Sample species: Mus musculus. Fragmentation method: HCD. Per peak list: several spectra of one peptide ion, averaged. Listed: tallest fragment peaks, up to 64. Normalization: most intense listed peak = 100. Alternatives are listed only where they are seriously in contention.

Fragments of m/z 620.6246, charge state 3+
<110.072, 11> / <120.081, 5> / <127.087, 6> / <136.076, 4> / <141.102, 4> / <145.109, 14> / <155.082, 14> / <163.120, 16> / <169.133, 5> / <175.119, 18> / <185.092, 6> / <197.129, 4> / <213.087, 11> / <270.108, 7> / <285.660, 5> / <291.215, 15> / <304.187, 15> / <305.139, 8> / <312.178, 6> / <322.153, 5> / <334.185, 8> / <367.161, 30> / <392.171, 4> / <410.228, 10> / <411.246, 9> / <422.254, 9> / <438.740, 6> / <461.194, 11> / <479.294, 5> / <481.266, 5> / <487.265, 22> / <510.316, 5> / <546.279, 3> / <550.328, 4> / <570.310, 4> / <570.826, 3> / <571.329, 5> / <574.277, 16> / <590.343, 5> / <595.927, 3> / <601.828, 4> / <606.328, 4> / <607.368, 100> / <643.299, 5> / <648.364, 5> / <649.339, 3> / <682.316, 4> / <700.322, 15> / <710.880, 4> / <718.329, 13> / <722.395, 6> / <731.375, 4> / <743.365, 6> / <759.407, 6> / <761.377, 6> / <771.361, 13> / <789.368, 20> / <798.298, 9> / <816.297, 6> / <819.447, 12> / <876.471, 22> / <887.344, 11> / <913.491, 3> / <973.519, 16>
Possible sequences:
1. (+144.10)-C(+57.02)SS(+79.97)LSGAPGPDPVVHR, 90%
2. (+144.10)-C(+57.02)S(+79.97)SLSGAPGPDPVVHR, 5%
Molecular formula: C72[13C]3H123N23[15N]O27PS | Theoretical neutral mass: 1858.8519 Da | Matched intensity: 70% | Cleavages seen: 11 of 15 | Residues the ladder does not order: S3-A7
Marked peaks for the leading candidate:
- y5, 607.368
- internal PGPD, 367.161
- y9 2+, 487.265
- y8, 876.471
- b7-H3PO4, 789.368
- y1, 175.119
- b4-H3PO4, 574.277
- y9, 973.519
- y5 2+, 304.187
- intact tag, 145.109
- internal PG, 155.082
- b6-H3PO4, 718.329
- y7, 819.447
- internal PD, 213.087
- Imm-H, 110.072
- b3-H3PO4, 461.194
- b7, 887.344
- y7 2+, 410.228
- y3, 411.246
- b6-H2O, 798.298
- b1, 305.139
- internal GPD, 270.108
- y6, 722.395
- internal PD-CO, 185.092
- internal PG-CO, 127.087
- y8 2+, 438.740
- y2, 312.178
- internal PV-CO, 169.133
- y4, 510.316
- y5-NH3, 590.343
- b2, 392.171
- internal PV, 197.129